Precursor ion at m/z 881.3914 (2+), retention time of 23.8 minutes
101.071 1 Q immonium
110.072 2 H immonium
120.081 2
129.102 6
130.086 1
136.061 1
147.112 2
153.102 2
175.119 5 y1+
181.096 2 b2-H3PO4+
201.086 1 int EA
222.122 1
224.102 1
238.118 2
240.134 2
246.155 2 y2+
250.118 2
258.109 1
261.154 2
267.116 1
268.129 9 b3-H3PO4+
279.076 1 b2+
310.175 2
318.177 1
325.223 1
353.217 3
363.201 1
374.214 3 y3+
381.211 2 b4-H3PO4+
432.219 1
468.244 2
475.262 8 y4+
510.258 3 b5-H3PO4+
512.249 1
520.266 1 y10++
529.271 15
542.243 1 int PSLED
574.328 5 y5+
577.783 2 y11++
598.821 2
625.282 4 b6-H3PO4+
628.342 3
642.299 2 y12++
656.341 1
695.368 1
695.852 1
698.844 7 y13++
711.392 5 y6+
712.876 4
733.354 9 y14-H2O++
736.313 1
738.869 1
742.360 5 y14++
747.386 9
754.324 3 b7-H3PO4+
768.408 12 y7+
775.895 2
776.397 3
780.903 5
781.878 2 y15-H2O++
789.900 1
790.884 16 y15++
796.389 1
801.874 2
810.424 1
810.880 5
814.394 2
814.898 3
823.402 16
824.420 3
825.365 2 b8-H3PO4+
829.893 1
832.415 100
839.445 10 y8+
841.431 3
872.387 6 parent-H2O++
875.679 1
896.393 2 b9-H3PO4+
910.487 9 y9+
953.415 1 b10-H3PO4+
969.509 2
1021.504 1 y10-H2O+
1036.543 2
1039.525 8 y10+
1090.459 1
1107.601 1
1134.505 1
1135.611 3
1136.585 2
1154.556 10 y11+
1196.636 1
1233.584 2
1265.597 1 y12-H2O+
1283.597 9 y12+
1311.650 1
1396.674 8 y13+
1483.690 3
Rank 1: T[+79.9663]PSLEDEAAGHVTQAR (99%)
PTMs: phosphorylation on T1
Chemical formula: C69H113N22O30P
Mass error: -2.7 ppm
Matched intensity: 42%
Bonds covered: 15 of 15
Neutral mass: 1760.768 Da
Specificity: one end was not made by the enzyme
Order not shown by the fragments: none

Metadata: Organism(s): Homo sapiens. Sample conditions: material: recombinant tau 0N4R protein; genotype: wild type tau; treatment: PKA then SAPK4 phosphorylation. The proteins underwent trypsin digestion. MS/MS acquired on Q Exactive.